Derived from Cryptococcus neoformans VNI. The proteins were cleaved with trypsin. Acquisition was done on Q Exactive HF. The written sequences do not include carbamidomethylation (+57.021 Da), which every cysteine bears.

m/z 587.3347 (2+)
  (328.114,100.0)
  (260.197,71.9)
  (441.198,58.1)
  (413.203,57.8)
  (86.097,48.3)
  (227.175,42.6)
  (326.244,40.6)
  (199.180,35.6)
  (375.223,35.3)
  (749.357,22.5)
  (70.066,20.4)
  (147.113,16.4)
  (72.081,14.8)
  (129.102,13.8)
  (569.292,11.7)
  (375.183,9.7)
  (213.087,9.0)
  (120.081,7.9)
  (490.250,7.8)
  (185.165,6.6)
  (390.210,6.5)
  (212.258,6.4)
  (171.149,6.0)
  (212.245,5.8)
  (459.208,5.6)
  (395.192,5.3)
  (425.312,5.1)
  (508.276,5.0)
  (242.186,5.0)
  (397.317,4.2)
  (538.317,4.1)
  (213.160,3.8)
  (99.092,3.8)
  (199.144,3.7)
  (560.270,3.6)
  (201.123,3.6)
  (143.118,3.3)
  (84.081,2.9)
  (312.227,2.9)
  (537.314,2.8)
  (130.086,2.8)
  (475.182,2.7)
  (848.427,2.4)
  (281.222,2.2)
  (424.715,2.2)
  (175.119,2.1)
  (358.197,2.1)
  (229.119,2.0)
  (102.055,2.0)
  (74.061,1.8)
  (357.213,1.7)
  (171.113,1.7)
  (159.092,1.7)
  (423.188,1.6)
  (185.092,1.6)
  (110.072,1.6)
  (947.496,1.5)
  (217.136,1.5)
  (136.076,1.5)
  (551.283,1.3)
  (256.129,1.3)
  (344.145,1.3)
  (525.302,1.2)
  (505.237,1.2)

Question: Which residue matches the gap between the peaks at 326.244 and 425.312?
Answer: The difference is 99.068, which corresponds to valine (V), residue mass 99.068.

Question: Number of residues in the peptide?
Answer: It has 11 residues.

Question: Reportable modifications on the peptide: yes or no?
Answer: Yes; deamidation on N7.

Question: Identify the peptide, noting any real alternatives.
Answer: {"LIVVPFN[Deamidated]GASR": 0.99}

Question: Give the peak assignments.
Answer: {"immonium P": 70.066, "immonium V": 72.081, "immonium L/I": 86.097, "immonium F": 120.081, "y1": 175.119, "a2": 199.180, "b2": 227.175, "int IVV": 312.227, "b3": 326.244, "y7(2+)": 375.183, "y4": 390.210, "a4": 397.317, "y8(2+)": 424.715, "b4": 425.312, "y5": 505.237, "y7": 749.357, "y8": 848.427, "y9": 947.496}